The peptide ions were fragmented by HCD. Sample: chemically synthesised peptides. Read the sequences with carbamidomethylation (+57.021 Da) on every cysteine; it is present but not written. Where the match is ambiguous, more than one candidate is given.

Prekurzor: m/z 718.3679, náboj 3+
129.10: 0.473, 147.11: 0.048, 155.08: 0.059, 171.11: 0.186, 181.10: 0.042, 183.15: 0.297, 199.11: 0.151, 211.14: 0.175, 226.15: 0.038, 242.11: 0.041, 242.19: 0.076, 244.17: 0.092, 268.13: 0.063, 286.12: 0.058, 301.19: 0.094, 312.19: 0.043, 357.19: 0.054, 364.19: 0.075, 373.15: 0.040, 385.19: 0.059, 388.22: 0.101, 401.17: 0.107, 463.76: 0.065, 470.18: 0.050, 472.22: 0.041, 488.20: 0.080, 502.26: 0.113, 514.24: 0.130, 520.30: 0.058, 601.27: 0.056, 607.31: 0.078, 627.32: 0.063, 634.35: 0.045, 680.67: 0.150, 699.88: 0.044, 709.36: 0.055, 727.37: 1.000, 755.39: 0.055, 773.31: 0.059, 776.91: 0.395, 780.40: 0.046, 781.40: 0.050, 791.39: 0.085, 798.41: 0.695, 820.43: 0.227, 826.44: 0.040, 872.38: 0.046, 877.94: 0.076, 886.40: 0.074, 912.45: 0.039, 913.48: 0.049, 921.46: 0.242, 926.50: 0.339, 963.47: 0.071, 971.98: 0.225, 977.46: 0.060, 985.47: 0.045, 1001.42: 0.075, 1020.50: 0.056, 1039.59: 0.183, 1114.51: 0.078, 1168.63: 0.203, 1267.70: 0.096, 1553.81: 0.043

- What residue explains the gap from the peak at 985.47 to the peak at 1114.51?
  Difference 129.04, in line with glutamate (E) (residue mass 129.04).

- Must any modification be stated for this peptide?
  Modifications to report: none.

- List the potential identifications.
  LPTSDSPGMVELKAPQNSGPK (high, 99%)

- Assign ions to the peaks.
  147.11 [y1] | 244.17 [y2] | 301.19 [y3] | 388.22 [y4] | 502.26 [y5] | 727.37 [y7] | 364.19 [y7^2] | 798.41 [y8] | 926.50 [y9] | 463.76 [y9^2] | 1039.59 [y10] | 520.30 [y10^2] | 1168.63 [y11] | 1267.70 [y12] | 634.35 [y12^2] | 699.88 [y13^2] | 776.91 [y15^2] | 820.43 [y16^2] | 877.94 [y17^2] | 921.46 [y18^2] | 971.98 [y19^2] | 1020.50 [y20^2] | 680.67 [y20^3] | 211.14 [b2] | 312.19 [b3] | 886.40 [b9] | 985.47 [b10] | 1114.51 [b11] | 129.10 [y1-H2O] | 226.15 [y2-H2O] | 709.36 [y7-H2O] | 780.40 [y8-H2O] | 912.45 [y18-H2O^2] | 963.47 [y19-NH3^2] | 183.15 [a2] | 155.08 [internal PG] | 171.11 [internal PT-CO] | 181.10 [internal PT-H2O] | 199.11 [internal PT] | 242.11 [internal SPG] | 242.19 [internal LK] | 286.12 [internal PGM] | 385.19 [internal PGMV] | 401.17 [internal PTSD] | 488.20 [internal PTSDS] | 514.24 [internal PGMVE] | 627.32 [internal PGMVEL]